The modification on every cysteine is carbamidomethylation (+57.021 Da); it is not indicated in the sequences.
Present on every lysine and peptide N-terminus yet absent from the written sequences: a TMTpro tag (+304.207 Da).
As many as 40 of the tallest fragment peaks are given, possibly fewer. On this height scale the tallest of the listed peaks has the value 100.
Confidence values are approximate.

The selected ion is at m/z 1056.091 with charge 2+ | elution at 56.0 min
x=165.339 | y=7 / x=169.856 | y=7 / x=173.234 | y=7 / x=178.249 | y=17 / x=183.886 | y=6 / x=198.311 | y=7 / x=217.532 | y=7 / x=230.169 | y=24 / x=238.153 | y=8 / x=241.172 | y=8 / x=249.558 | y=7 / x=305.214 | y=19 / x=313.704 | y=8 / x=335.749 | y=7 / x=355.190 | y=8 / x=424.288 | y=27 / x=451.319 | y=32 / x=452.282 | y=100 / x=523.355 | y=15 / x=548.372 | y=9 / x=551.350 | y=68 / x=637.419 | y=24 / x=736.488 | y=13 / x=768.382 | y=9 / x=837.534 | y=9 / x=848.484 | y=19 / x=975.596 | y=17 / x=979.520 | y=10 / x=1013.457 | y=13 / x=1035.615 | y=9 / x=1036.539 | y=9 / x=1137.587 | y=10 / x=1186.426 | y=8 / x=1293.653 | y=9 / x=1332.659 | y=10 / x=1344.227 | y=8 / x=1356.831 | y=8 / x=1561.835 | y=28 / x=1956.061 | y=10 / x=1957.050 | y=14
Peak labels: 451.319 [y1 +K] | 637.419 [y3 +SV] | 736.488 [y4 +V] | 837.534 [y5 +T] | 452.282 [b1 +F] | 551.350 [b2 +V] | 848.484 [b5 +PAE] | 979.520 [b6 +M] | 1036.539 [b7 +G] | 1137.587 [b8 +T] | 424.288 [a1] | 523.355 [a2] | 305.214 [intact tag]
Best hit: FVPAEMGTHTVSVK (prob. 99%)
Formula: C83[13C]14H157N19[15N]4O26S; Theoretical neutral mass: 2110.1742 Da; Explained intensity: 56%; Taxon: Homo sapiens; Observed mass: 2110.167 Da

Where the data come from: The biological material was derived from Homo sapiens. Sample conditions: strain: IMR-90; material: lung fibroblast culture supernatant (secretome); method: TMT multiplexed, Orbitrap Fusion Lumos; extract: tryptic peptides. Protein cleavage by trypsin.